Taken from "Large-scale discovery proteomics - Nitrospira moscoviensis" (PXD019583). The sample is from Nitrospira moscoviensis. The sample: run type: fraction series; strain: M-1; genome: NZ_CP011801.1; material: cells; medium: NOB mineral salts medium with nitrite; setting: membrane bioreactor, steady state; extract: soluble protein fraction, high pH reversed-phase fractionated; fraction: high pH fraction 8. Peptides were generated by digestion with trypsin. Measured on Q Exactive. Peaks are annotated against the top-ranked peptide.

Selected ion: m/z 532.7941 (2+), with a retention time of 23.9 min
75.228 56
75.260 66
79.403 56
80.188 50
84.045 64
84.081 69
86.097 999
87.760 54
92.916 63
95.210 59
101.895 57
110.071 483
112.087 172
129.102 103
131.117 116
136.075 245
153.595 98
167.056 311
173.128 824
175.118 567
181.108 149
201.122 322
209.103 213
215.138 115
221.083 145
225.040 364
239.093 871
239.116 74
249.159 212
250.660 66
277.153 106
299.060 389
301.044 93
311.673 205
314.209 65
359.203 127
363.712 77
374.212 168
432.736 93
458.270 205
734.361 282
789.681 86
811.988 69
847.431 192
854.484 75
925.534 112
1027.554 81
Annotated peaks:
175.12 → y1
311.67 → y4^2
432.74 → y6^2
201.12 → b2
314.21 → b3
734.36 → b6
847.43 → y6-NH3
173.13 → a2
84.05 → Imm-E-H2O
86.10 → Imm-L/I
112.09 → Imm-R-NH3
136.08 → Imm-Y
Candidate: SIIEQYRR (prob. 0.95)
Theoretical neutral mass: 1063.5774 Da | Error: -3.6 ppm | Cleavages seen: 5 of 7 | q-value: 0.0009 | Taxon: Nitrospira moscoviensis | Neutral mass: 1063.574 Da | Order not shown by the fragments: S1-I2, Q5-Y6